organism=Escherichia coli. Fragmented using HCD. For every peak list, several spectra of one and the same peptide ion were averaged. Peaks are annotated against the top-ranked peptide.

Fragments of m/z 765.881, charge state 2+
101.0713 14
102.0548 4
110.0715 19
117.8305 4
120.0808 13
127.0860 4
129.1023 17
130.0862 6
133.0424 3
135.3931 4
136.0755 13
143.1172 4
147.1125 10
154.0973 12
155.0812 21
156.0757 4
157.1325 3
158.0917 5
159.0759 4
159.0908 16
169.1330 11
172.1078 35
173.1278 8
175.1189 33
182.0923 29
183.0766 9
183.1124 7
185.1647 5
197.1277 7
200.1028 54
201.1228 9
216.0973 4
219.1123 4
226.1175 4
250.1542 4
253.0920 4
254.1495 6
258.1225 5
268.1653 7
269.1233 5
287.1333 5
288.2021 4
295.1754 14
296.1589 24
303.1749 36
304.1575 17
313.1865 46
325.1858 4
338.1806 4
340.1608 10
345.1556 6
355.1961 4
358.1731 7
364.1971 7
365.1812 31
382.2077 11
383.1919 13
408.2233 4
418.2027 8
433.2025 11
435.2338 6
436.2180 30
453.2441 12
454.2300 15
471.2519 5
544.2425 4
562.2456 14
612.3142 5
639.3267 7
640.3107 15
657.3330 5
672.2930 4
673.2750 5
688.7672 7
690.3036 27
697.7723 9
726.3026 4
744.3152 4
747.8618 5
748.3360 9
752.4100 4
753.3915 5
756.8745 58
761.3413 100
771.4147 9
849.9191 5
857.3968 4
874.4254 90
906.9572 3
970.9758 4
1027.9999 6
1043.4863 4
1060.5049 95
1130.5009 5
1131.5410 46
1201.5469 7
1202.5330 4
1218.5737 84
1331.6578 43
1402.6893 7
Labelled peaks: a1 (101.0713) | E immonium (102.0548) | y1-NH3 (158.0917) | SA internal (159.0759) | W immonium (159.0908) | a2 (172.1078) | LS-CO internal (173.1278) | y1 (175.1189) | b2-H2O (182.0923) | b2-NH3 (183.0766) | LS-H2O internal (183.1124) | b2 (200.1028) | LS internal (201.1228) | AW internal (258.1225) | y2-NH3 (287.1333) | b3-H2O (295.1754) | b3-NH3 (296.1589) | y2 (304.1575) | b3 (313.1865) | SAW internal (345.1556) | b4-H2O (382.2077) | b4-NH3 (383.1919) | y3 (433.2025) | b5-H2O (453.2441) | b5-NH3 (454.2300) | b5 (471.2519) | y4-H2O (544.2425) | y4 (562.2456) | b6-H2O (639.3267) | b6-NH3 (640.3107) | b6 (657.3330) | y5-H2O (672.2930) | y5-NH3 (673.2750) | y5 (690.3036) | y6-NH3 (744.3152) | b7-H2O (752.4100) | b7-NH3 (753.3915) | precursor-H2O^2 (756.8745) | y6 (761.3413) | y7-NH3 (857.3968) | y7 (874.4254) | y8-NH3 (1043.4863) | y8 (1060.5049) | y9 (1131.5410) | y10-NH3 (1201.5469) | y10-NH3+i (1202.5330) | y10 (1218.5737) | y11 (1331.6578) | y12 (1402.6893)
Best candidate: QALSAWLAQEEER (high)
Calculated mass: 1529.7474 Da
Share of listed intensity explained: 71%
Backbone bonds with an ion: 12 of 12
Residues the ladder does not order: none